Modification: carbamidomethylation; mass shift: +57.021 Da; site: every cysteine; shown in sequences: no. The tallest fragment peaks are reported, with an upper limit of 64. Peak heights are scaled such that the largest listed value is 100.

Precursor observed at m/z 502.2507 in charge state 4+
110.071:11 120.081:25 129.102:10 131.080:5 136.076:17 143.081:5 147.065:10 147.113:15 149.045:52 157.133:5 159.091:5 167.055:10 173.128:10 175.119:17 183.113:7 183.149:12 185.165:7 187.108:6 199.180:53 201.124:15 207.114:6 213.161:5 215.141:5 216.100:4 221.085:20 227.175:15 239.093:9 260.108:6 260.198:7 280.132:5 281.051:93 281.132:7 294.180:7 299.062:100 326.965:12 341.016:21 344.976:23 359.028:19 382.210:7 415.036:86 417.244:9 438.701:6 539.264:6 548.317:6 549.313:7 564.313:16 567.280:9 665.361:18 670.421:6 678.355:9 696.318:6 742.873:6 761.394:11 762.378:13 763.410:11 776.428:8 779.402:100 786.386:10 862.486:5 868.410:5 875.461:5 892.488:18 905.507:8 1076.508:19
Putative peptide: ISAYSALSHPYFHDLER, probability 0.90
Formula: C92H132N24O27
Share of listed intensity explained: 14%
Stretches of unproven order: I1-S2, A3-Y4, A6-H9, P10-D14, L15-E16
Annotation: immonium H at 110.071, immonium F at 120.081, immonium Y at 136.076, a2 at 173.128, y1 at 175.119, b2-H2O at 183.113, b2 at 201.124, y3 at 417.244, y12++ at 742.873, y13++ at 786.386, y8 at 1076.508

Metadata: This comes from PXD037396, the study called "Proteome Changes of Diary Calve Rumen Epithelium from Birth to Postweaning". The sample was obtained from Bos taurus. Sample conditions: strain: Holstein; material: rumen epithelium. The sample was digested using trypsin. MS2 spectra: HCD, acquired on Q Exactive HF.